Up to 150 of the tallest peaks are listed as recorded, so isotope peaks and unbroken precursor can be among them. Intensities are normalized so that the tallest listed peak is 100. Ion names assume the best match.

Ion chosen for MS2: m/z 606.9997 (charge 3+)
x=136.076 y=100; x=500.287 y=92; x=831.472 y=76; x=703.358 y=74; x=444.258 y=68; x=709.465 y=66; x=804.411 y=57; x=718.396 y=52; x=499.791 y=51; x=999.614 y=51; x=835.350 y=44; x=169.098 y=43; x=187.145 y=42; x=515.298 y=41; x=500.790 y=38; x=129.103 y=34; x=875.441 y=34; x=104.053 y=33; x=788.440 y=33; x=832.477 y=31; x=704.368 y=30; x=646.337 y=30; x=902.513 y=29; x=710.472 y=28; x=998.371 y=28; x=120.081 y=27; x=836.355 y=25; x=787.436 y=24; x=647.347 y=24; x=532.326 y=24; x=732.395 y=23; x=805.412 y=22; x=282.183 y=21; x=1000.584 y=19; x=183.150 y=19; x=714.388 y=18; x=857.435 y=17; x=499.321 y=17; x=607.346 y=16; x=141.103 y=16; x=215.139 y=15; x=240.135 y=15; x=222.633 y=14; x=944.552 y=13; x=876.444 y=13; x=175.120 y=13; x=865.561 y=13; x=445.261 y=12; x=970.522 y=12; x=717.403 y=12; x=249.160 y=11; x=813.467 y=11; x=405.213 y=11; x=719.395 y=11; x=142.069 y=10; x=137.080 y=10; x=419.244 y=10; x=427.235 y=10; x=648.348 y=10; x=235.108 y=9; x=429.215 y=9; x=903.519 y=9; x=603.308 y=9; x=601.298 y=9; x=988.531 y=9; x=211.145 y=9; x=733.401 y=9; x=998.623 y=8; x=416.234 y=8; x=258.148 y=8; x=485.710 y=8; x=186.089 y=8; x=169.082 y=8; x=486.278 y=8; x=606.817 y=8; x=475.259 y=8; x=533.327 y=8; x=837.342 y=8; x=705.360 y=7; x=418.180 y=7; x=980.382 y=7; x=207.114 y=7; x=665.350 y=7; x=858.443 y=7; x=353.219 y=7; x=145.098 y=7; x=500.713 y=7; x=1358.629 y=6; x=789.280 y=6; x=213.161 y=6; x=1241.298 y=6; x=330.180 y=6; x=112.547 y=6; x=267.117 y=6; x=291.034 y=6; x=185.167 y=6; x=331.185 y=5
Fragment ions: 175.12 y1+ +R | 444.26 y4+ +PAT | 222.63 y4++ | 515.30 y5+ +A | 646.34 y6+ +M | 703.36 y7+ +G | 804.41 y8+ +T | 875.44 y9+ +A | 988.53 y10+ +L | 258.15 b2+ +EK | 405.21 b3+ +F | 732.40 b6+ +DLV | 831.47 b7+ +V | 416.23 b7++ | 944.55 b8+ +L | 330.18 y3-NH3+ | 427.24 y4-NH3+ | 857.44 y9-H2O+ | 429.22 y9-H2O++ | 970.52 y10-H2O+ | 240.14 b2-H2O+ | 714.39 b6-H2O+ | 813.47 b7-H2O+ | 499.79 b9-NH3++ | 475.26 internal FDLV | 104.05 immonium M | 120.08 immonium F | 445.26 y4+ isotope | 733.40 b6+ isotope | 805.41 y8+ isotope | 832.48 b7+ isotope | 858.44 y9-H2O+ isotope | 876.44 y9+ isotope
Plausible peptides:
1. EKFDLVVLATGMAPATR (0.98)
PTMs: none
Chemical formula: C81H135N21O24S
Theoretical neutral mass: 1817.9710 Da
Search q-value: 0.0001
Observed mass: 1817.977 Da
Probable co-eluting peptide: TLPAIADIPFR/2 at m/z 607.35, with 215.14 b2+ | 419.24 y3+ | 532.33 y4+ | 718.40 y6+ | 902.51 y8+

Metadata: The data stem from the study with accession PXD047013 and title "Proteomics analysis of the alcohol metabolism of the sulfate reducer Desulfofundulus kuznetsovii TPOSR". Taxon: Desulfofundulus sp. TPOSR. Sample details: strain: TPOSR (DSM 110707); genome: GCF_011393055.1; material: cells; treatment: lactate (20 mM) as electron donor; time: mid-exponential phase. Protein digestion was performed with trypsin. Peptides were fragmented with HCD and the spectra were recorded on Orbitrap Exploris 480.